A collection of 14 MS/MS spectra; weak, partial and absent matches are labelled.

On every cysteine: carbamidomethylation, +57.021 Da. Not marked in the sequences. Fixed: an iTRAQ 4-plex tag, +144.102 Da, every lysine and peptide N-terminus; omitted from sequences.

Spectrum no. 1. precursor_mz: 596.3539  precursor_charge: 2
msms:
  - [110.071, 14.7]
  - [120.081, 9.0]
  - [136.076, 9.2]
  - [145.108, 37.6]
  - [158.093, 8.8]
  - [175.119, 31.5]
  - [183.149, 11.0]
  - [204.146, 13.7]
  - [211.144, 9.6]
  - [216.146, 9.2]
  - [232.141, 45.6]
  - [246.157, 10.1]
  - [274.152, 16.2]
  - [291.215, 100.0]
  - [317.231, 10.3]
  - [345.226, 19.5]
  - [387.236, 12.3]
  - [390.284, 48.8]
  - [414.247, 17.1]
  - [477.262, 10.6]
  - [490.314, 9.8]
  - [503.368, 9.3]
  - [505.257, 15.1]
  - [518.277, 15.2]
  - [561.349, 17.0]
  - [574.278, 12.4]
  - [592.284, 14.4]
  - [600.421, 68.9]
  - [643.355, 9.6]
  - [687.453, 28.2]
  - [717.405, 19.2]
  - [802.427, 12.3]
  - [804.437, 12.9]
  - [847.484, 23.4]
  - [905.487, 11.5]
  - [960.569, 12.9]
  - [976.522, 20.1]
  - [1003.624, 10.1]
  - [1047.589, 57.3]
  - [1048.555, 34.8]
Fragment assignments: y1+ +K = 291.215; y2+ +V = 390.284; y3+ +L = 503.368; y4+ +P = 600.421; y5+ +S = 687.453; y6+ +C = 847.484; y7+ +I = 960.569; b1+ +S = 232.141; b2+ +I = 345.226; b3+ +C = 505.257; b4+ +S = 592.284; b6+ +PL = 802.427; b4-H2O+ = 574.278; a1+ = 204.146; a2+ = 317.231; a3+ = 477.262; int PL-CO = 183.149; int PL = 211.144; cleaved tag = 145.108
Ranking:
  SICSPLVK (0.99)

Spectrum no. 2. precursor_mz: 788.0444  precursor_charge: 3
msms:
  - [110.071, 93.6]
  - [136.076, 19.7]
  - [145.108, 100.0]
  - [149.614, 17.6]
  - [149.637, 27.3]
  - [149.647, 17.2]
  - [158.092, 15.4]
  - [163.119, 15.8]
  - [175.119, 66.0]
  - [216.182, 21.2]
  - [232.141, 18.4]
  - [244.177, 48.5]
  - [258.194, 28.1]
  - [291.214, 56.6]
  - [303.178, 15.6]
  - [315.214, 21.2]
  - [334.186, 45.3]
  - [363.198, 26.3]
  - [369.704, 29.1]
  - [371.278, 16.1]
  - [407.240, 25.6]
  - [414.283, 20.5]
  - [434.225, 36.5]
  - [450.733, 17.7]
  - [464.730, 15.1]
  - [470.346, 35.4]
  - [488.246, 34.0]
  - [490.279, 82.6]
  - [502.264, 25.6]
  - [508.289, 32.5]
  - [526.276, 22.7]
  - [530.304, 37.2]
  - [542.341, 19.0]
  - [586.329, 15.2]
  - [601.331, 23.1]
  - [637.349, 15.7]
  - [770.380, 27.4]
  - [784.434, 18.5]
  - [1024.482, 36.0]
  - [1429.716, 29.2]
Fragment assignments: y1+ +R = 175.119; y9+ = 1024.482; b4+ = 530.304; b5++ +H = 334.186; b6++ +A = 369.704; b7++ +E = 434.225; y1-NH3+ = 158.092; H immonium = 110.071; cleaved tag = 145.108
Ranking:
  QGTVHAEVEENPGSGQFEFR (0.90)

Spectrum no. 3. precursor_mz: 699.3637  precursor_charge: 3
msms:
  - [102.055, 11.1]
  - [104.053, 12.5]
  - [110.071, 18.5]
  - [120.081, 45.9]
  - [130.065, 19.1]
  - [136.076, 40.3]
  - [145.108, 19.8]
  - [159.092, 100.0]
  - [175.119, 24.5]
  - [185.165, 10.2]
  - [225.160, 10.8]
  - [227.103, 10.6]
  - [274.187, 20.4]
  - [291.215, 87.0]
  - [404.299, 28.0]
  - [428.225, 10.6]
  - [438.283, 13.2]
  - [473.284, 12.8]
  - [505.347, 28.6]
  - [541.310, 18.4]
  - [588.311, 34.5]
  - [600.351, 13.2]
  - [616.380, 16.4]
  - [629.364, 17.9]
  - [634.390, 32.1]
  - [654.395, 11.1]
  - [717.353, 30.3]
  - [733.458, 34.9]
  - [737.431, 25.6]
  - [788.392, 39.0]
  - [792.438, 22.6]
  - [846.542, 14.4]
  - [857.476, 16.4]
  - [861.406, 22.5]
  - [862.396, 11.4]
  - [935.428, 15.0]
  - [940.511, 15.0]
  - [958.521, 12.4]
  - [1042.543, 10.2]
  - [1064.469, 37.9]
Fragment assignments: y1+ +K = 291.215; y2+ +L = 404.299; y3+ +T = 505.347; y4+ +E = 634.390; y5+ +V = 733.458; y6+ +L = 846.542; b4+ = 473.284; b5+ +D = 588.311; b6+ +E = 717.353; b7+ +A = 788.392; b8+ +M[Oxidation] = 935.428; b9+ +E = 1064.469; y1-NH3+ = 274.187; y4-H2O+ = 616.380; E immonium = 102.055; M immonium = 104.053; W immonium = 159.092; cleaved tag = 145.108
Ranking:
  GTGLDEAM[Oxidation]EWLVETLK (0.99)

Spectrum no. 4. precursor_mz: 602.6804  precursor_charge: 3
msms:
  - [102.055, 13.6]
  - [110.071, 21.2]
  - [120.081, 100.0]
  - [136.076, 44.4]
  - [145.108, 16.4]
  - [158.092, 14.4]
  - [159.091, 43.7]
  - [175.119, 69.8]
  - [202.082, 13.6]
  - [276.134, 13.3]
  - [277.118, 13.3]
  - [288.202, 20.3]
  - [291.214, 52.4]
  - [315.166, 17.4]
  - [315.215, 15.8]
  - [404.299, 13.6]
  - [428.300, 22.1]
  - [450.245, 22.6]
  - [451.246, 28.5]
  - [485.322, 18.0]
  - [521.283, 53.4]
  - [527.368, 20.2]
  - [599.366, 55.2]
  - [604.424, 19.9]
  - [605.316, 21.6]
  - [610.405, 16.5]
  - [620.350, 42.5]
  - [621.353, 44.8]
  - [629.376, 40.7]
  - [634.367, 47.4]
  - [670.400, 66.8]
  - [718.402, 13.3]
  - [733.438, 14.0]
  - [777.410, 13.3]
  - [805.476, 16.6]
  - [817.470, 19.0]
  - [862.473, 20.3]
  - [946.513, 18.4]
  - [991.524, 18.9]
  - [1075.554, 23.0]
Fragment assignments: y1+ +R = 175.119; y6+ = 634.367; b2+ +VA = 315.215; b3+ +L = 428.300; b4+ +V = 527.368; y1-NH3+ = 158.092; y9-H2O++ = 451.246; b5-H2O+ = 610.405; int GFA = 276.134; F immonium = 120.081; cleaved tag = 145.108
Ranking:
  VALVTASTDGIGFAIAR (0.90)

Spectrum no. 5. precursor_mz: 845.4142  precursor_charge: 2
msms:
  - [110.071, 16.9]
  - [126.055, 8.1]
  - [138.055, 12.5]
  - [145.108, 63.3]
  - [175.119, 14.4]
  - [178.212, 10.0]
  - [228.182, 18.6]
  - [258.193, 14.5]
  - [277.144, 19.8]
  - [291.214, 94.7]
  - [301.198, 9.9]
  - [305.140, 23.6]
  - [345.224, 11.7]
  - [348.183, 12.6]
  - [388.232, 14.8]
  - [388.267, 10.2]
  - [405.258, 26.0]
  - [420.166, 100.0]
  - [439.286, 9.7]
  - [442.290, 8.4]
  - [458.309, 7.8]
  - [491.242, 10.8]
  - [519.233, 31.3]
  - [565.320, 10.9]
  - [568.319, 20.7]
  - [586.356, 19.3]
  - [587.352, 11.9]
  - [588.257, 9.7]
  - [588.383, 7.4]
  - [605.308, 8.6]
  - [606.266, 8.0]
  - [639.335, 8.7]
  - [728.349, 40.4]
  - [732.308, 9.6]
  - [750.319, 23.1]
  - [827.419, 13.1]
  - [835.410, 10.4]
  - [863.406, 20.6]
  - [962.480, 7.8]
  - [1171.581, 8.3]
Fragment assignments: y1+ +K = 291.214; y2+ +N = 405.258; y3+ +Y = 568.319; y4+ +C = 728.349; y5+ +V = 827.419; y9+ = 1171.581; b1+ +C = 305.140; b2+ +D = 420.166; b3+ +V = 519.233; b4+ +S = 606.266; b6+ +SG = 750.319; b7+ +L = 863.406; b8+ +V = 962.480; y2-NH3+ = 388.232; b4-H2O+ = 588.257; b6-H2O+ = 732.308; a1+ = 277.144; a3+ = 491.242; a7+ = 835.410; cleaved tag = 145.108
Ranking:
  CDVSSGLVCYNK (0.99)

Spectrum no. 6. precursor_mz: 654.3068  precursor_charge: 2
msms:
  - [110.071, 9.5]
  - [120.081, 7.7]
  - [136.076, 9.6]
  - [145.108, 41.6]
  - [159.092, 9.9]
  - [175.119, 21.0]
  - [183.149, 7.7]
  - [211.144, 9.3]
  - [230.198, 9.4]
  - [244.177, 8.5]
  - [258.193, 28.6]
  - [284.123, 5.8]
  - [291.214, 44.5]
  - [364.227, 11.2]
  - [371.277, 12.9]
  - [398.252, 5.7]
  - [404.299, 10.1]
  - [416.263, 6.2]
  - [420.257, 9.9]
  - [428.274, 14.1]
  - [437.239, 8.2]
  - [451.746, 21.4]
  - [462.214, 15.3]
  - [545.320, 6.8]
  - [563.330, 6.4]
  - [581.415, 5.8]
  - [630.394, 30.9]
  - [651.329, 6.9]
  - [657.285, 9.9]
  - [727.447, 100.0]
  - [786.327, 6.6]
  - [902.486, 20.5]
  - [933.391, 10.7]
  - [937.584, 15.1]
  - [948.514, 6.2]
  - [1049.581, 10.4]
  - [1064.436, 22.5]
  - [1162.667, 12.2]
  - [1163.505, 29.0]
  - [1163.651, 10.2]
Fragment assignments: y1+ +R = 175.119; y5+ = 657.285; y6+ +E = 786.327; y7+ +F = 933.391; y8+ +M = 1064.436; b1+ +V = 244.177; b4+ +MFE = 651.329; F immonium = 120.081; Y immonium = 136.076; cleaved tag = 145.108
Ranking:
  VMFEYMMGR (0.99)

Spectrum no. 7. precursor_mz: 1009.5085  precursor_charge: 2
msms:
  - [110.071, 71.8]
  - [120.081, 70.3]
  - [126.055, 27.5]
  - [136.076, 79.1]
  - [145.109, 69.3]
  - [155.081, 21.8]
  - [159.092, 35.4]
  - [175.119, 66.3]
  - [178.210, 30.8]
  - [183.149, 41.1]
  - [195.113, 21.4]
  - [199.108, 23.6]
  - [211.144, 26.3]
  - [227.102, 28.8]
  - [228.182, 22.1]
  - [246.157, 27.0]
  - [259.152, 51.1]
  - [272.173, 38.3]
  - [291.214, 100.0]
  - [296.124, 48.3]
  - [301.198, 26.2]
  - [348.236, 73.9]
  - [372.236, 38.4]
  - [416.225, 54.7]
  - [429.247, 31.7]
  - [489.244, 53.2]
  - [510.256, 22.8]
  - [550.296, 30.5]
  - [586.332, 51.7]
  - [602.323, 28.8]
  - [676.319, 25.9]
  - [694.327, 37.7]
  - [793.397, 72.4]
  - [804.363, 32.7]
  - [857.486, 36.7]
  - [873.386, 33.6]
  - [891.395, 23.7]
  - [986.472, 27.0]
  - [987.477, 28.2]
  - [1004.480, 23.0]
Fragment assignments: y1+ +R = 175.119; b1+ +N = 259.152; b2+ +L = 372.236; b4+ +VD = 586.332; F immonium = 120.081; cleaved tag = 145.109
Ranking:
  NLVDINFVCAMGPPGGGR (0.60)
  other (0.40)

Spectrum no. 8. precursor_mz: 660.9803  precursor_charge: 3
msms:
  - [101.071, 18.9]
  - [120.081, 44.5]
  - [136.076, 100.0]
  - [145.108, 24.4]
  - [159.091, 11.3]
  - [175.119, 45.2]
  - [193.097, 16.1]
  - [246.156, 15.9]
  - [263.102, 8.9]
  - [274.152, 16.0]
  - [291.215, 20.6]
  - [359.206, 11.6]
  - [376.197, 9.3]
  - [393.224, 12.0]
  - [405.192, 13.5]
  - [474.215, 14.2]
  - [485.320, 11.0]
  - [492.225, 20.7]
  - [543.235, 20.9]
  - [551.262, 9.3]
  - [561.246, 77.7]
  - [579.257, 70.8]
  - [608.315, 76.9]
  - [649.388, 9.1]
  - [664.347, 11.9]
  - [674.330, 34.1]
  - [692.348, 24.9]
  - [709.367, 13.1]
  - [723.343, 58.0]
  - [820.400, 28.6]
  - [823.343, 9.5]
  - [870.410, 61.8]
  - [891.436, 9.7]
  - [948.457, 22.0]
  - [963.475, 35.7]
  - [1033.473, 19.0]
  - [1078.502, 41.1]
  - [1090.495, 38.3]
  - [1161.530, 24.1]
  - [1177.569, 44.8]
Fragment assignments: y1+ +R = 175.119; y2+ +A = 246.156; y3+ +F = 393.224; y5+ +SQ = 608.315; y6+ +D = 723.343; y7+ +F = 870.410; y8+ +Y = 1033.473; y9+ +G = 1090.495; y10+ +A = 1161.530; b1+ +E = 274.152; b2+ +M = 405.192; b3+ +S = 492.225; b4+ +S = 579.257; b6+ +LQ = 820.400; b7+ +A = 891.436; b8+ +G = 948.457; y3-NH3+ = 376.197; b3-H2O+ = 474.215; b4-H2O+ = 561.246; b5-H2O+ = 674.330; a4+ = 551.262; int FD = 263.102; Q immonium = 101.071; F immonium = 120.081; Y immonium = 136.076; cleaved tag = 145.108
Ranking:
  EMSSLQAGYFDSQFAR (0.99)

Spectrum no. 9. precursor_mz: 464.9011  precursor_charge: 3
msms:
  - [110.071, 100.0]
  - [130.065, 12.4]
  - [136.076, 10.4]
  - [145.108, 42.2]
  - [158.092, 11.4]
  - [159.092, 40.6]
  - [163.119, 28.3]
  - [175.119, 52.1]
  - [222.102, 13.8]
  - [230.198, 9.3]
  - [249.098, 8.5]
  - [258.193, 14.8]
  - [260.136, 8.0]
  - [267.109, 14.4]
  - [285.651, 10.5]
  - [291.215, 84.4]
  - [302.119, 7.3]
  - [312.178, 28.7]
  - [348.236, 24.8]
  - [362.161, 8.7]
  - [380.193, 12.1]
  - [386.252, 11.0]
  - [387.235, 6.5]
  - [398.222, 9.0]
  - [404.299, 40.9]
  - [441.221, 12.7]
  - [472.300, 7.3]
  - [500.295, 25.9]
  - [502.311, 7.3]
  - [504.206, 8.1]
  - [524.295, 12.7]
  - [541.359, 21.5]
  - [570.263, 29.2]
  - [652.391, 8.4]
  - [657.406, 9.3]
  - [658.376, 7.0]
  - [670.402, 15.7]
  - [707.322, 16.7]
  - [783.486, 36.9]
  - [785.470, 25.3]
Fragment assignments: y1+ +R = 175.119; y2+ +H = 312.178; y3+ +E = 441.221; y4+ +E = 570.263; y5+ +H = 707.322; b1+ +I = 258.193; b2+ +Q = 386.252; b3+ +N = 500.295; y1-NH3+ = 158.092; a1+ = 230.198; a3+ = 472.300; int HE-H2O = 249.098; int HE = 267.109; H immonium = 110.071; W immonium = 159.092; cleaved tag = 145.108
Ranking:
  IQNWHEEHR (0.99)

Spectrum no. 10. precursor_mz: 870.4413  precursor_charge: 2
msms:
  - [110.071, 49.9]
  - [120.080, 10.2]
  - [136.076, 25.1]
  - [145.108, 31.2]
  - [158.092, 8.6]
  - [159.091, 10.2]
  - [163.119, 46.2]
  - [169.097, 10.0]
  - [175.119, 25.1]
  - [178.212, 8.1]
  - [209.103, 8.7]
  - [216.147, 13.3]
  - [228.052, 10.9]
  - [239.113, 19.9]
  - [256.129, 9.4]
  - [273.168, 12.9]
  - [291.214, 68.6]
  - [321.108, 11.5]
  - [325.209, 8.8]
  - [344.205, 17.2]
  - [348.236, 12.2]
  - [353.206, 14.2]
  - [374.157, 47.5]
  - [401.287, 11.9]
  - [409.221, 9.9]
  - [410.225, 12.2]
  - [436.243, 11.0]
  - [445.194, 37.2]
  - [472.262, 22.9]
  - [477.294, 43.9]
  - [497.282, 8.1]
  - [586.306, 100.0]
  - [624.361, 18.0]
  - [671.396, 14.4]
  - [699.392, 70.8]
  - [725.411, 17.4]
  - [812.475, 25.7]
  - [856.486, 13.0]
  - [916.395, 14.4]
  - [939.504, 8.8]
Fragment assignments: y1+ +K = 291.214; y2+ +W = 477.294; y3+ +F = 624.361; y4+ +T = 725.411; y6+ +DV = 939.504; b1+ +A = 216.147; b2+ +H = 353.206; b7+ = 916.395; b3-H2O+ = 436.243; a2+ = 325.209; H immonium = 110.071; F immonium = 120.080; W immonium = 159.091; cleaved tag = 145.108
Ranking:
  AHTMTDDVTFWK (0.90)

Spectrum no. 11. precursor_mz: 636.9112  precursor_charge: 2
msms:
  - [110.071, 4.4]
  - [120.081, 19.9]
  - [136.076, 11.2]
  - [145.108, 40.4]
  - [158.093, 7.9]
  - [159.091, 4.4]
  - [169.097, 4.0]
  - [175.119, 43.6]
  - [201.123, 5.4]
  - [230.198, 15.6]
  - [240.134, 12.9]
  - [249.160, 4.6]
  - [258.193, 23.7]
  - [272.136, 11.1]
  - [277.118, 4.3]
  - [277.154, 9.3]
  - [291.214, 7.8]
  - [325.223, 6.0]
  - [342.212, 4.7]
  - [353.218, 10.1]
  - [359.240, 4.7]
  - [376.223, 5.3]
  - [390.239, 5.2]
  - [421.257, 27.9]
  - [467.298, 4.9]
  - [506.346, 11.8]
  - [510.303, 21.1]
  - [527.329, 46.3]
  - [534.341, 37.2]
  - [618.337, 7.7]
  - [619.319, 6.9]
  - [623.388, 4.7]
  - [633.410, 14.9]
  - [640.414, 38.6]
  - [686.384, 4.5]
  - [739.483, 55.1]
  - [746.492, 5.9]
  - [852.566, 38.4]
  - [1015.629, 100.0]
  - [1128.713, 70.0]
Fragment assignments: y1+ +R = 175.119; y3+ +AL = 359.240; y5+ +PA = 527.329; y6+ +L = 640.414; y7+ +V = 739.483; y8+ +L = 852.566; y9+ +Y = 1015.629; b1+ +I = 258.193; b2+ +Y = 421.257; b3+ +L = 534.341; b4+ +V = 633.410; b5+ +L = 746.492; y1-NH3+ = 158.093; y3-NH3+ = 342.212; y5-NH3+ = 510.303; y6-NH3+ = 623.388; a1+ = 230.198; a3+ = 506.346; int PA = 169.097; int PAA = 240.134; int YL-CO = 249.160; int YL = 277.154; int LPAA = 353.218; int YLV = 376.223; Y immonium = 136.076; cleaved tag = 145.108
Ranking:
  IYLVLPAALR (0.99)

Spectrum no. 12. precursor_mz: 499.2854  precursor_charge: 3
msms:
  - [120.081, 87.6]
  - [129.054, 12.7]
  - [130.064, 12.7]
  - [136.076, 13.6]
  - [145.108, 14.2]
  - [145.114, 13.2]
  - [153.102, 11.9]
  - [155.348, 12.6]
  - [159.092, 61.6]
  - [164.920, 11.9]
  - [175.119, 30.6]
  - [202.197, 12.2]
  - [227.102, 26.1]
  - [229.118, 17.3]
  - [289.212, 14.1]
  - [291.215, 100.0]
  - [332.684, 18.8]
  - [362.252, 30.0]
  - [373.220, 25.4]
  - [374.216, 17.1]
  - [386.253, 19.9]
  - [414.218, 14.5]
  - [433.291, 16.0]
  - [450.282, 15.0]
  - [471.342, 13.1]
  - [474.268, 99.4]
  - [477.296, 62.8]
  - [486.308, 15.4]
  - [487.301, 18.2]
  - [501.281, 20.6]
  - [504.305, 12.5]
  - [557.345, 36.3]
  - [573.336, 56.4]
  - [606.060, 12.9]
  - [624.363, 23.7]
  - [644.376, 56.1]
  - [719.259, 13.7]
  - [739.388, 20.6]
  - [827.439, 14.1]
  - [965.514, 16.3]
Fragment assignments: y1+ +K = 291.215; y2+ +W = 477.296; y3+ +F = 624.363; y4+ +D = 739.388; b3+ +ITD = 474.268; b4+ +V = 573.336; b5+ +A = 644.376; int LD = 229.118; F immonium = 120.081; W immonium = 159.092; cleaved tag = 145.108
Ranking:
  ITDVALDFWK (0.99)

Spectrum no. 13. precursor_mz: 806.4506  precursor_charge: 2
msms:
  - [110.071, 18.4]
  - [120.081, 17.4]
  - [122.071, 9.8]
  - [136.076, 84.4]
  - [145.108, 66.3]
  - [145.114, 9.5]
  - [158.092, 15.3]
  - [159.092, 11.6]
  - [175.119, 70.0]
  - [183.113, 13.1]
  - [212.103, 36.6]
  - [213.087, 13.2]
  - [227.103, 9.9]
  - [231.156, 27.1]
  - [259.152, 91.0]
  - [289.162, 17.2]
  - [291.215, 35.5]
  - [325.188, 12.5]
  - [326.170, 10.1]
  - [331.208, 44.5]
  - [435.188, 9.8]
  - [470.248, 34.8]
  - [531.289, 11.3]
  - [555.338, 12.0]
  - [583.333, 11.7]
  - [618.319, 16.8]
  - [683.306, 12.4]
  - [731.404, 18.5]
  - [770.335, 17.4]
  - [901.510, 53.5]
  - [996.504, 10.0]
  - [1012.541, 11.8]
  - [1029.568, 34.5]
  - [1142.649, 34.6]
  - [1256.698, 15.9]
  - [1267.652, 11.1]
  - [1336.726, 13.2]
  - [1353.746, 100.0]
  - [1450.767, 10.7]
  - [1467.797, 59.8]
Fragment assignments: y1+ +R = 175.119; y3+ +GV = 331.208; y5+ +AE = 531.289; y6+ +S = 618.319; y7+ +L = 731.404; y9+ +GL = 901.510; y10+ +Q = 1029.568; y11+ +L = 1142.649; y12+ +N = 1256.698; y13+ +P = 1353.746; b1+ +N = 259.152; b3+ +PN = 470.248; b4+ +L = 583.333; y1-NH3+ = 158.092; y10-NH3+ = 1012.541; y13-NH3+ = 1336.726; a1+ = 231.156; a4+ = 555.338; int PN = 212.103; int PNL = 325.188; cleaved tag = 145.108
Ranking:
  NPNLQGLLSAEGVR (0.99)

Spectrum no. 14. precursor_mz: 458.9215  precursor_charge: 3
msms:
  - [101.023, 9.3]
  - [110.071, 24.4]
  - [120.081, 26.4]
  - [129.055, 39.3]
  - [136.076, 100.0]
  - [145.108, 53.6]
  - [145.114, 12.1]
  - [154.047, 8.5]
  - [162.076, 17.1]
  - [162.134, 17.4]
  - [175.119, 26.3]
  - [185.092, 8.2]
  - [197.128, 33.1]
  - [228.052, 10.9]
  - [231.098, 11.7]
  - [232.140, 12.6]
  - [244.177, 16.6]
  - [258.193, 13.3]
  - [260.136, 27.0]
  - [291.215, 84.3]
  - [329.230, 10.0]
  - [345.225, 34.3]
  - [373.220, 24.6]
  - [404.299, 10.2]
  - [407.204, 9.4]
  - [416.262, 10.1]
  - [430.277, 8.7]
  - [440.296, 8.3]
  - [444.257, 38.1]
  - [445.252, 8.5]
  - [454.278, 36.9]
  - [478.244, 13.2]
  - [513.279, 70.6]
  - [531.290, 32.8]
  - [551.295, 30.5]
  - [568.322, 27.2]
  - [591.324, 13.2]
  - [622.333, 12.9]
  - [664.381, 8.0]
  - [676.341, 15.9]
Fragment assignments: y1+ +K = 291.215; y2+ +Y = 454.278; y3+ +N = 568.322; b1+ +D = 260.136; b2+ +L = 373.220; b3+ +A = 444.257; b4+ +S = 531.290; y3-NH3+ = 551.295; y4-NH3+ = 664.381; b4-H2O+ = 513.279; b5-H2O+ = 676.341; a1+ = 232.140; a2+ = 345.225; a3+ = 416.262; Y immonium = 136.076; cleaved tag = 145.108
Ranking:
  DLASYLNYK (0.99)

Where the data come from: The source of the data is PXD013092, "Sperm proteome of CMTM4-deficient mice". Taxon: Mus musculus. Sample details: material: sperm; itraq mix: Cmtm4 knockout and wild type. Proteins were digested with trypsin. The instrument used was Q Exactive.